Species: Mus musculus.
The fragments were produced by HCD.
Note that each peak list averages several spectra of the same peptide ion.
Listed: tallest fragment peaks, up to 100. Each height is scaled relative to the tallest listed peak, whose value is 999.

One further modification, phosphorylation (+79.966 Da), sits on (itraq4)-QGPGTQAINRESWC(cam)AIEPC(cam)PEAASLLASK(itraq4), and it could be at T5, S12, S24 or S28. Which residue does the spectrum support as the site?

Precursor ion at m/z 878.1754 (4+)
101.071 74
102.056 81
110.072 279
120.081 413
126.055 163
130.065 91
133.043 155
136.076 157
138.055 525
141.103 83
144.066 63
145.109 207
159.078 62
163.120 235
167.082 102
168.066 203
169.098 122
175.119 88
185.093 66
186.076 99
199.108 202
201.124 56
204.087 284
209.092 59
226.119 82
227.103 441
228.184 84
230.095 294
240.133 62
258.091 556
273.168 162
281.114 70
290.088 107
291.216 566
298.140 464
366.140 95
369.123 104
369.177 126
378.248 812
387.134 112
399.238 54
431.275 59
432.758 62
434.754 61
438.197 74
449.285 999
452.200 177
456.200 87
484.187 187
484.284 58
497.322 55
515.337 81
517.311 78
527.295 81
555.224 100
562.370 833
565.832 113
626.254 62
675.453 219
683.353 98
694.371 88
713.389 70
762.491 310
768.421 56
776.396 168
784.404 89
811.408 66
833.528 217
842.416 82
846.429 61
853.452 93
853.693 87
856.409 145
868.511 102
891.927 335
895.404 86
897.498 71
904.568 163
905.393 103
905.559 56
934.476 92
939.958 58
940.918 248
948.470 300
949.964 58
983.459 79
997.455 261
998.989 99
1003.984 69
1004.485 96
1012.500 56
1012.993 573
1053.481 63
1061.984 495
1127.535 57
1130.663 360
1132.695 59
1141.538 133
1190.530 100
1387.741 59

S12 carries the modification: (itraq4)-QGPGTQAINRES(ph)WC(cam)AIEPC(cam)PEAASLLASK(itraq4). b6 at 713.389, b7 at 784.404 and b8 at 897.498 can be explained by S12 but not by T5. Judged by y6 at 762.491, b16^2+ at 997.455 and y10 at 1130.663, the fit is to S12 and not to S24. A modification at S12 accounts for y2 at 378.248, y3 at 449.285 and y4 at 562.370, whereas one at S28 does not.

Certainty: 95%
Marked peaks: y1 = 291.216, y2 = 378.248, y3 = 449.285, y4 = 562.370, y5 = 675.453, y6 = 762.491, y7 = 833.528, y8 = 904.568, y9^2+ = 517.311, y10 = 1130.663, y10^2+ = 565.832, y12 = 1387.741, y12^2+ = 694.371, b1 = 273.168, b6 = 713.389, b7 = 784.404, b8 = 897.498, b14^2+ = 905.393, b15^2+ = 940.918, b16^2+ = 997.455, b17^2+ = 1061.984, b19^2+ = 1190.530, y3-H2O = 431.275, b12-H3PO4^2+ = 683.353, b13-H3PO4^2+ = 776.396, b14-H3PO4^2+ = 856.409, b15-H3PO4^2+ = 891.927, b16-H3PO4^2+ = 948.470, b17-H3PO4^2+ = 1012.993, b17-NH3^2+ = 1053.481, b19-H3PO4^2+ = 1141.538, a3 = 399.238, parent-H3PO4^4+ = 853.693, int. GT = 159.078, int. EP-CO = 199.108, int. SL = 201.124, int. EP-H2O = 209.092, int. EP = 227.103, int. PC(cam)-CO = 230.095, int. PC(cam) = 258.091, int. PEA = 298.140, int. EPC(cam)-H2O = 369.123, int. PEAA = 369.177, int. EPC(cam) = 387.134, int. EPC(cam)P = 484.187, int. PC(cam)PEA = 555.224, int. PC(cam)PEAA = 626.254, imm Q = 101.071, imm E = 102.056, imm C(cam) = 133.043, intact tag = 145.109, y8 M+1 = 905.559